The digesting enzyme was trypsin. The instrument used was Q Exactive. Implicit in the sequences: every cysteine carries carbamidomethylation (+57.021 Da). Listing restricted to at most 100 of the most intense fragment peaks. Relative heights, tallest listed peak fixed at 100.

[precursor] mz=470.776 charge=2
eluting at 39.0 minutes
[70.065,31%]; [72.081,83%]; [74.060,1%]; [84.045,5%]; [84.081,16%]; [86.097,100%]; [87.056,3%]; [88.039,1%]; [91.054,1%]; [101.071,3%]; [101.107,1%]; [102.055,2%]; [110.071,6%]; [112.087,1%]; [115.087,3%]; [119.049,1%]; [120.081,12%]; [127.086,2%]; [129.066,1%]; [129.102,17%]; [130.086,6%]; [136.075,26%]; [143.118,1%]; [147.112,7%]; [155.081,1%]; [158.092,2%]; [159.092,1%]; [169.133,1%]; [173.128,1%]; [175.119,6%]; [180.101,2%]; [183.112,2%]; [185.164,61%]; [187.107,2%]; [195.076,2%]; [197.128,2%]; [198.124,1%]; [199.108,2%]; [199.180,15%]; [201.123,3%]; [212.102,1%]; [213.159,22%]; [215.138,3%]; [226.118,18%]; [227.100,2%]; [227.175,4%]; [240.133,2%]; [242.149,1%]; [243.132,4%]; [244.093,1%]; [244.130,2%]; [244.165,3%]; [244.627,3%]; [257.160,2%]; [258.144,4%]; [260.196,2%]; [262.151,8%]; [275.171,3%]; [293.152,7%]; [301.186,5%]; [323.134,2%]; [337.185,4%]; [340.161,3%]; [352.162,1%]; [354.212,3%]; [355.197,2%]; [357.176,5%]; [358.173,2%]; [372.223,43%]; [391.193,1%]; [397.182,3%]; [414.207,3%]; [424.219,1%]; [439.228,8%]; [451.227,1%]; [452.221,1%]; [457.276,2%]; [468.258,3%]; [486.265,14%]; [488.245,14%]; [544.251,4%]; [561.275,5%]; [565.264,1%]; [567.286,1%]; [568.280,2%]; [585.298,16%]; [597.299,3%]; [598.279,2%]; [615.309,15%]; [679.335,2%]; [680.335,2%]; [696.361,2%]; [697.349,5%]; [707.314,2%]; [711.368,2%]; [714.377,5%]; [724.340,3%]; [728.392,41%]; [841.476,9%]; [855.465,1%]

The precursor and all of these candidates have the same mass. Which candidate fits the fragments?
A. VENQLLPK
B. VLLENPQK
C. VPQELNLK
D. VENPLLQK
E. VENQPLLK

VLLENPQK, labeled B. For the b and y ions, the match counts are 3 for A, 8 for B, 5 for C, 3 for D and 4 for E.

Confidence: 0.99
Marked peaks: 147.112 y1 +K, 275.171 y2 +Q, 372.223 y3 +P, 486.265 y4 +N, 615.309 y5 +E, 728.392 y6 +L, 841.476 y7 +L, 213.159 b2 +VL, 129.102 y1-H2O, 130.086 y1-NH3, 257.160 y2-H2O, 258.144 y2-NH3, 354.212 y3-H2O, 355.197 y3-NH3, 468.258 y4-H2O, 597.299 y5-H2O, 598.279 y5-NH3, 711.368 y6-NH3, 185.164 a2, 198.124 internal-PQ-CO, 199.180 internal-LL-CO, 212.102 internal-NP, 215.138 internal-LE-CO, 226.118 internal-PQ, 227.175 internal-LL, 243.132 internal-LE, 244.093 internal-EN, 340.161 internal-NPQ, 357.176 internal-LEN, 70.065 imm P, 72.081 imm V, 84.045 imm E-H2O, 84.081 imm K-NH3, 86.097 imm L/I, 87.056 imm N, 101.071 imm Q, 101.107 imm K, 102.055 imm E